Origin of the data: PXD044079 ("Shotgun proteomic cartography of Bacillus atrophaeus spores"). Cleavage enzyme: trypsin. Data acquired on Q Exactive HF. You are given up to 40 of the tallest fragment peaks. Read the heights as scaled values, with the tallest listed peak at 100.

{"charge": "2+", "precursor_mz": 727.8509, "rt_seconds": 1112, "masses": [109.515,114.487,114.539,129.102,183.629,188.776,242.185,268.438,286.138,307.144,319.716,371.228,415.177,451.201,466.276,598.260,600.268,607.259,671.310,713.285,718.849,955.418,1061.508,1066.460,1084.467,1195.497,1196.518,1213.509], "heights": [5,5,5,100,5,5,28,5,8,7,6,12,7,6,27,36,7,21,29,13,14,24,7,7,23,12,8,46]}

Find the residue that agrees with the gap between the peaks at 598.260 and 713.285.
The gap amounts to 115.025; the matching residue is aspartate (D) at residue mass 115.027.

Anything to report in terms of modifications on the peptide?
Yes; carbamidomethylation on C12.

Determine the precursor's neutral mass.
Neutral mass: 1453.687 Da; formula: (m/z − 1.00728) × 2.

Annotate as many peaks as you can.
- y1-H2O, 129.102
- y11, 1213.509
- y5, 598.260
- y12(2+), 671.310
- b2, 242.185
- y9, 955.418
- y10, 1084.467
- y11(2+), 607.259
- parent-H2O(2+), 718.849
- y6, 713.285
- y11-H2O, 1195.497
- b3, 371.228
- y2, 307.144
- b10, 1061.508
- y10-H2O, 1066.460
- y4, 451.201

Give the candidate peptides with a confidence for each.
LKEEGGKDFGSC(cam)K (99%)